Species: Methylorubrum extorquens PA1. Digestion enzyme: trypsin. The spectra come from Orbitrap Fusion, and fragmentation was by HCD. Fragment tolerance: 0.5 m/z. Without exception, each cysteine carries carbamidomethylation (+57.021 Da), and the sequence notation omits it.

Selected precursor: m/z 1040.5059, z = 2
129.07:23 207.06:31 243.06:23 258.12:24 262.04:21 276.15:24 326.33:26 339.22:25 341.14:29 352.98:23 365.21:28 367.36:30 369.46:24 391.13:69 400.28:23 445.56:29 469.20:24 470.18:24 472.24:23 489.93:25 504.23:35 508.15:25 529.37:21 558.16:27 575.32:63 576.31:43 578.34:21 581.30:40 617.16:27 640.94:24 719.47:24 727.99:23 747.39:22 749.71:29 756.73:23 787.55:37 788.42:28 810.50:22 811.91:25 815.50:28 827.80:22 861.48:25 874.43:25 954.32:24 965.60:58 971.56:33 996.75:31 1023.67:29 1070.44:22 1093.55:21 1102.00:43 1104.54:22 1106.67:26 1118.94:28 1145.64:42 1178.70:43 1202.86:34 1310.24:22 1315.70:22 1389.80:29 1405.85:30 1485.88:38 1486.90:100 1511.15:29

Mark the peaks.
391.13: y3
575.32: y5
1102.00: y10
1485.88: y13
787.55: y7
504.23: y4
1202.86: y11
508.15: b4 or y9 2+
258.12: y2-H2O
276.15: y2
129.07: y1-H2O

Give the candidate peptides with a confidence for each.
ISM(ox)CSPWTSINVLAIDEK
Confidence: confident, 99%
Other contenders: none in contention

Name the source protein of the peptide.
Amidinotransferase (gatm, A0A1S1P0T0), residues 326 to 343.

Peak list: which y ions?
y2, y3, y4, y5, y7, y10, y11 and y13.

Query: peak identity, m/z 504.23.
m/z 504.23: y4, the last 4 residues (IDEK), charge 1+.